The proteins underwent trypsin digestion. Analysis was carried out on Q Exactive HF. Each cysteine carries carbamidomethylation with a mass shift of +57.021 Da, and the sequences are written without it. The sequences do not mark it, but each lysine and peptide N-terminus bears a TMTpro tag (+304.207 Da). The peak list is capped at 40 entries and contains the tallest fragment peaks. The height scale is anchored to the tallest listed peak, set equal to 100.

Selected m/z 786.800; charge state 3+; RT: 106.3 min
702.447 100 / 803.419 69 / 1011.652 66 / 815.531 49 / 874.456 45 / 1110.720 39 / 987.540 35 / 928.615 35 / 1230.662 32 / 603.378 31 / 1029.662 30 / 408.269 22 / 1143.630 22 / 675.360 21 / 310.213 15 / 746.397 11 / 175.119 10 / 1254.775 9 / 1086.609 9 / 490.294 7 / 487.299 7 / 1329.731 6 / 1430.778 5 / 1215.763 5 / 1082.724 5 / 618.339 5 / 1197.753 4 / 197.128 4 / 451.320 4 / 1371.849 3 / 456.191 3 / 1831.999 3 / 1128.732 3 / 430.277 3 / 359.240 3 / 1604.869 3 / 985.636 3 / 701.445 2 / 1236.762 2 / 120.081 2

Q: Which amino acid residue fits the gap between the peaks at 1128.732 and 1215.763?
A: Peak-to-peak difference 87.031; matches serine (S), residue mass 87.032.

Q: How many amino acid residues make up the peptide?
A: Its length is 22 residues.

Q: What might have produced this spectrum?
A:
#1 NALVLLTVSGVLAGAGMGAALR (firm, 99%)

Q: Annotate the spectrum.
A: 175.119 = y1, 359.240 = y3, 430.277 = y4, 487.299 = y5, 490.294 = b2, 603.378 = b3, 618.339 = y6, 675.360 = y7, 702.447 = b4, 746.397 = y8, 803.419 = y9, 815.531 = b5, 874.456 = y10, 928.615 = b6, 987.540 = y11, 1011.652 = b7-H2O, 1029.662 = b7, 1086.609 = y12, 1110.720 = b8-H2O, 1128.732 = b8, 1143.630 = y13, 1197.753 = b9-H2O, 1215.763 = b9, 1230.662 = y14, 1254.775 = b10-H2O, 1329.731 = y15, 1371.849 = b11, 1430.778 = y16

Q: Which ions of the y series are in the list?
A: y1, y3, y4, y5, y6, y7, y8, y9, y10, y11, y12, y13, y14, y15 and y16.

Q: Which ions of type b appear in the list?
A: b2, b3, b4, b5, b6, b7, b8, b9 and b11.

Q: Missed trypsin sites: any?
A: No missed sites.

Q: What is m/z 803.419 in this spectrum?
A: The ion observed at m/z 803.419 is y9. It represents the last 9 residues (GAGMGAALR), charge 1+.